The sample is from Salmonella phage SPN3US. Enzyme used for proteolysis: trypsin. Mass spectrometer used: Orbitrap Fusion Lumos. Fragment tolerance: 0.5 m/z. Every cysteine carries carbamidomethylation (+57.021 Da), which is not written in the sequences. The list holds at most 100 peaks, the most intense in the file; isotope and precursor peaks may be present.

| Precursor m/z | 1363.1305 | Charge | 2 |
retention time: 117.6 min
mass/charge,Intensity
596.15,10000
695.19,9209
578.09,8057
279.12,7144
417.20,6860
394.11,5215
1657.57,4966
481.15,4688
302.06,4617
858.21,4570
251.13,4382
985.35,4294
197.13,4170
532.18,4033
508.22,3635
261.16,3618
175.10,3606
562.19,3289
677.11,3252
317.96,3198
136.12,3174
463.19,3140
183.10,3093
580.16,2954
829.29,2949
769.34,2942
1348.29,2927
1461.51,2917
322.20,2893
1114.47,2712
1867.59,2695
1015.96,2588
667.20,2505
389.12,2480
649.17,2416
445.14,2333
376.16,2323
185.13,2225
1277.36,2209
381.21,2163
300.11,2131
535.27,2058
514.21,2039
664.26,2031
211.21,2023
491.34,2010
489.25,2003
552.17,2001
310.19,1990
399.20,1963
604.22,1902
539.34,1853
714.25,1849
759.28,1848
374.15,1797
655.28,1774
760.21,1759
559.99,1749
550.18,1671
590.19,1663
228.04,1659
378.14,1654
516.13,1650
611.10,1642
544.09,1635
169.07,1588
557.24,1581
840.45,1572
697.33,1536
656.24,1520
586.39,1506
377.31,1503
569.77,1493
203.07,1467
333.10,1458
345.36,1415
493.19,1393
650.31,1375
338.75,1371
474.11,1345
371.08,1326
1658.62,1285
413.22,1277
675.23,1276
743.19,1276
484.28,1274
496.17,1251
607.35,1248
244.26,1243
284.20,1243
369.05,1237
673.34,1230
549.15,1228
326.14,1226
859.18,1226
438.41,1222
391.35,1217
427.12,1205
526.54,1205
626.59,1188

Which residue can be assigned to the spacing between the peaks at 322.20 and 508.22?
A gap of 186.02 fits tryptophan (W), residue mass 186.08.

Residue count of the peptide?
Residues: 22.

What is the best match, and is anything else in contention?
{"DYDSDVYPIPVIAYESENFWFR": 0.99}

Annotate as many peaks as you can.
175.10 (y1) | 322.20 (y2) | 508.22 (y3) | 655.28 (y4) | 769.34 (y5) | 985.35 (y7) | 1114.47 (y8) | 1461.51 (y11) | 1657.57 (y13) | 829.29 (y13++) | 1015.96 (y16++) | 279.12 (b2) | 394.11 (b3) | 481.15 (b4) | 596.15 (b5) | 695.19 (b6) | 858.21 (b7) | 376.16 (b3-H2O) | 463.19 (b4-H2O) | 578.09 (b5-H2O) | 677.11 (b6-H2O) | 251.13 (a2) | 667.20 (a6) | 136.12 (imm Y) | 859.18 (b7 isotope) | 1658.62 (y13 isotope)

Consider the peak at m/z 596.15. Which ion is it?
The annotation at m/z 596.15 is b5, which stands for the first 5 residues (DYDSD), charge 1+.

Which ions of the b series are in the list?
b2, b3, b4, b5, b6 and b7.